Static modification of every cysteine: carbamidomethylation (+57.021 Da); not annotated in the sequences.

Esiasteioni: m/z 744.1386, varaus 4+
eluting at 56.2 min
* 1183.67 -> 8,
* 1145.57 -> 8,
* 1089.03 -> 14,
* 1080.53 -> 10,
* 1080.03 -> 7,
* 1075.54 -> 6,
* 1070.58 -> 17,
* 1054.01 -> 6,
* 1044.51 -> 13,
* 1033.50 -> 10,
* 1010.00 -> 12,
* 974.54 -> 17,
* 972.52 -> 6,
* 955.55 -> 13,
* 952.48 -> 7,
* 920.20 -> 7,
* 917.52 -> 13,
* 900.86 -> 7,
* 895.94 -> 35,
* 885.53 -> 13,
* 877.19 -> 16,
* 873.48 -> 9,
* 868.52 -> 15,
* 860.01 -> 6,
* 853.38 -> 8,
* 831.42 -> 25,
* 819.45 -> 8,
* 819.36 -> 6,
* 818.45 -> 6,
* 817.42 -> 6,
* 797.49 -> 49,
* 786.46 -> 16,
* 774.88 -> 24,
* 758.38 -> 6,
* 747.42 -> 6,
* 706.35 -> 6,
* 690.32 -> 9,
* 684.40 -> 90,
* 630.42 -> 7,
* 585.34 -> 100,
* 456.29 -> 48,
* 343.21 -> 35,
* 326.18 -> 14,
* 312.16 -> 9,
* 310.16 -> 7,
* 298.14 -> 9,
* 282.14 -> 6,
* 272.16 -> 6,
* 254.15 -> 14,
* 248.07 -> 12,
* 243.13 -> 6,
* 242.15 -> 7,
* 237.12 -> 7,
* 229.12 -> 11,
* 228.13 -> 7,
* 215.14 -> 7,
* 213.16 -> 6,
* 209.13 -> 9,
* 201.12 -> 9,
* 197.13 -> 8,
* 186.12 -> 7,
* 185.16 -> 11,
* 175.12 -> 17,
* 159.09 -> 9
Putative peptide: SCKQSVETLKSWNIELDSALVEIPAR
Reliability: 99%
Calculated monoisotopic mass: 2972.5277 Da
Mass error: -0.8 ppm
Bonds covered: 16 of 25
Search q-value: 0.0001
Source protein: Protein aubergine (aub, O76922)
Position in protein: 429-454
Organism: Drosophila melanogaster
Measured neutral mass: 2972.525 Da
What each peak is:
175.12,y1 +R
343.21,y3 +PA
456.29,y4 +I
585.34,y5 +E
684.40,y6 +V
797.49,y7 +L
868.52,y8 +A
955.55,y9 +S
1070.58,y10 +D
1183.67,y11 +L
248.07,b2 +SC
690.32,b6
819.36,b7 +E
1033.50,b9 +TL
774.88,b13^2+
831.42,b14^2+ +I
895.94,b15^2+ +E
952.48,b16^2+ +L
1010.00,b17^2+ +D
1089.03,b19^2+ +SA
1145.57,b20^2+ +L
326.18,y3-NH3
1044.51,b18-H2O^2+
1080.03,b19-H2O^2+
185.16,int(LV-CO)
197.13,int(TL-H2O)
201.12,int(VE-CO)
213.16,int(LV)
215.14,int(TL)
228.13,int(NI)
229.12,int(VE)
243.13,int(IE)
254.15,int(SAL-H2O)
272.16,int(SAL)
159.09,immonium W
1080.53,b19-H2O^2+ isotope

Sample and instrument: The analysed material came from Drosophila melanogaster. The sample: material: ovary; genotype: transgenic Zucchini-TurboID; treatment: bait: Zucchini-TurboID; extract: streptavidin-enriched biotinylated peptides. Peptides were produced with trypsin as the protease. The spectra come from Orbitrap Eclipse, and fragmentation was by HCD.